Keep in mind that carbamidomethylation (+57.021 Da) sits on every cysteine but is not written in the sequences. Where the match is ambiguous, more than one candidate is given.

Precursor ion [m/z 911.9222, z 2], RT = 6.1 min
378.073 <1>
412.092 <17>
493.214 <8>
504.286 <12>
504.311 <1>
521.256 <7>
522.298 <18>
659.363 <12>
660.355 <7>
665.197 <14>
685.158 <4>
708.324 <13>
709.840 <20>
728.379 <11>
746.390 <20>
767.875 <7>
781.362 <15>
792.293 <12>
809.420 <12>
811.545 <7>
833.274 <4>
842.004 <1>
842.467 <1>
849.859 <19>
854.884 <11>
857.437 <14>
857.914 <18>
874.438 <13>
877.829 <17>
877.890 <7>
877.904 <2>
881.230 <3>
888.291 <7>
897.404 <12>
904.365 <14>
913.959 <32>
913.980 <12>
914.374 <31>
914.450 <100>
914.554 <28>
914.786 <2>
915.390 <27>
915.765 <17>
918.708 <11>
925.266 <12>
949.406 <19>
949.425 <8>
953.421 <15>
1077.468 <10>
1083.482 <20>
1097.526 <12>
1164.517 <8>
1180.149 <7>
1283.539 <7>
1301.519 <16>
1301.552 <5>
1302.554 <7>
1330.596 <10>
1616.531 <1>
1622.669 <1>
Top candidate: LGTHLHSQPSCSQQSR 85%
PTMs: only the fixed ones | Theoretical neutral mass: 1821.8540 Da | Mass error: -13.3 ppm | Order not fixed by the main ion series: L1-L5, P9-Q14, S15-R16
Peak identities: b5-H2O+ (504.286), b10-NH3++ (521.256), b5+ (522.298), b6+ (659.363), b13-H2O++ (708.324), b7-H2O+ (728.379), b7+ (746.390), b14++ (781.362), b8-NH3+ (857.437), b8+ (874.438), y8+ (949.425), y9+ (1077.468), y10+ (1164.517), y11-H2O+ (1283.539), y11+ (1301.552), y11+ isotope (1302.554)

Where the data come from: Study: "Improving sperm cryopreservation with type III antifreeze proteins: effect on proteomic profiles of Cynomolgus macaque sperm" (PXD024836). Digestion: trypsin. The spectra were recorded on timsTOF Pro.